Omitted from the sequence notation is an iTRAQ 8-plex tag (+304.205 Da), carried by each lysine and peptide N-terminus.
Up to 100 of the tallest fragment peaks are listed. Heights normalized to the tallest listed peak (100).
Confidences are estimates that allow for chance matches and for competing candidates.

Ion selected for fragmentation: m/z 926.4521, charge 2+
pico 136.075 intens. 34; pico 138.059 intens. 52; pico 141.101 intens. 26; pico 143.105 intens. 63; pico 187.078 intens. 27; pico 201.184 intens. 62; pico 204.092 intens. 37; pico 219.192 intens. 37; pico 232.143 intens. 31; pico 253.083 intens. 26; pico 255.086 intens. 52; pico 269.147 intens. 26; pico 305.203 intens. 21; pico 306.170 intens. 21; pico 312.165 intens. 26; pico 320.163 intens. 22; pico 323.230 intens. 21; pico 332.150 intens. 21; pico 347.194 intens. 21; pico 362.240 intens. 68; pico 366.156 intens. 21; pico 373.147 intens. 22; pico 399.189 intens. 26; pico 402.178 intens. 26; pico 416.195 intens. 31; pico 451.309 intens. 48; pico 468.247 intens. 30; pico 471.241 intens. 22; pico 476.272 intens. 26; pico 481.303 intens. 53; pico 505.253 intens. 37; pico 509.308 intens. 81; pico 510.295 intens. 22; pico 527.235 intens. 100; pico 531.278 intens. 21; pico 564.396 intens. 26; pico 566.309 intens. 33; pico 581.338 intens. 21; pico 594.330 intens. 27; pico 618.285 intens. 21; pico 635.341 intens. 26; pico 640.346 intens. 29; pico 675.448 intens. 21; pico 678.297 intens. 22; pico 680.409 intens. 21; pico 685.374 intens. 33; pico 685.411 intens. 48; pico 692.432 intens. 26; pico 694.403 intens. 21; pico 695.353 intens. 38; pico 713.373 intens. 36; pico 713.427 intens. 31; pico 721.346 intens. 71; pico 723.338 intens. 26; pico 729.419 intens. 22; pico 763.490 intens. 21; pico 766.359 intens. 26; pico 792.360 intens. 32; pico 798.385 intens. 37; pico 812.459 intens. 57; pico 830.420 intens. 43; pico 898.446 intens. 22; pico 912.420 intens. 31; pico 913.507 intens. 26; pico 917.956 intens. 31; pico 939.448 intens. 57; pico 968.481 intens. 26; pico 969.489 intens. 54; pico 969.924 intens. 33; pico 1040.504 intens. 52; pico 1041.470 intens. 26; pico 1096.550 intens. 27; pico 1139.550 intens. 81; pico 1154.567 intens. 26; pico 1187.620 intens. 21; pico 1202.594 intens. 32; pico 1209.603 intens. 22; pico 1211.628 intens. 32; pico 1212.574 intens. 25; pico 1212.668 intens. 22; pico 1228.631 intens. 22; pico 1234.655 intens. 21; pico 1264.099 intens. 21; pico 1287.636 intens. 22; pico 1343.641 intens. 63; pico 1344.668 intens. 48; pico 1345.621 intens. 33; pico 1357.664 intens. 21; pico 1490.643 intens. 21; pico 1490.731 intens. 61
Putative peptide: GFGFVTFASEQAMR
P(correct): 0.99
Also possible: n/a
PTMs: only the fixed ones | Elemental formula: C77[13C]7H126N21[15N]O23S | Share of listed intensity explained: 21% | Backbone bonds with an ion: 7 of 13 | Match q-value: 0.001 | Organism: Arachis hypogaea | Precursor neutral mass: 1850.890 Da | Residues the ladder does not order: G3-F4, A8-E10, Q11-R14
Fragment ions: 509.308 = b2, 1139.550 = y10, 362.240 = b1, 1343.641 = y12, 1490.731 = y13, 939.448 = y8, 812.459 = b5, 481.303 = a2, 505.253 = y4, 792.360 = y7, 917.956 = p-NH3^2, 913.507 = b6

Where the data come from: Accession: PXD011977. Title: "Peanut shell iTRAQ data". The sample derives from Arachis hypogaea. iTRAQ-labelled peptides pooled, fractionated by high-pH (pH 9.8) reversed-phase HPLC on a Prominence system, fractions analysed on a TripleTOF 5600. Conditions of this sample: run type: fraction series; material: shell; extract: high-pH reversed-phase peptide fraction; itraq channels: mixed treatment conditions. The digest was prepared with trypsin. What were the spectra measured on? TripleTOF 5600.